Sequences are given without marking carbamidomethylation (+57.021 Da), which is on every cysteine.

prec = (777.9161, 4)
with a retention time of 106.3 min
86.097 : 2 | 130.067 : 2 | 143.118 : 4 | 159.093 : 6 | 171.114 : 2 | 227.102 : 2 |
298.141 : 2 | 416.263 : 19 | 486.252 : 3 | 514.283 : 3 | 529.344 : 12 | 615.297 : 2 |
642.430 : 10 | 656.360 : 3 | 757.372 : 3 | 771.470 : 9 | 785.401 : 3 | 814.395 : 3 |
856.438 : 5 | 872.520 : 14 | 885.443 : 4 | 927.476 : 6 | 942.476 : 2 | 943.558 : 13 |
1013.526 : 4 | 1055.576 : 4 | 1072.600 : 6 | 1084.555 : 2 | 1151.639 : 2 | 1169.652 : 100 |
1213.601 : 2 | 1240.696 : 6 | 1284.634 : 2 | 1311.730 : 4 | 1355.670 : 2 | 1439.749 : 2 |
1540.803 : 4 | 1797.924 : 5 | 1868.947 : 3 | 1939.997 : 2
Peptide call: AVTELAAEAAKPTWTWAAAPEATELLGAIR (0.99)
Chemical formula: C141H222N36O43; Precursor error: +2.0 ppm; Intensity explained: 89%; Cleavages seen: 19 of 29; Stretches of unproven order: A1-V2, T3-L5, P12-W14, W16-A17, G27-R30
Marked peaks: [(86.097, "immonium L/I"), (143.118, "a2"), (159.093, "immonium W"), (171.114, "b2"), (227.102, "int. PE"), (298.141, "int. APE"), (416.263, "y4"), (514.283, "b5"), (529.344, "y5"), (642.430, "y6"), (656.360, "b7"), (771.470, "y7"), (785.401, "b8"), (856.438, "b9"), (872.520, "y8"), (927.476, "b10"), (943.558, "y9"), (1055.576, "b11"), (1072.600, "y10"), (1151.639, "y11-H2O"), (1169.652, "y11"), (1240.696, "y12"), (1311.730, "y13"), (1439.749, "b14"), (1540.803, "b15"), (1797.924, "b17"), (1868.947, "b18"), (1939.997, "b19")]

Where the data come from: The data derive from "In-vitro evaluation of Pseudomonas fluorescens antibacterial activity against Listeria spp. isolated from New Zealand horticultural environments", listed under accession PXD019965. The sample derives from Pseudomonas fluorescens. Sample conditions: material: cells; medium: BHI broth; time: 24 h growth; extract: whole-cell lysate, tryptic digest. The proteins were cleaved with trypsin. Acquired on TripleTOF 6600.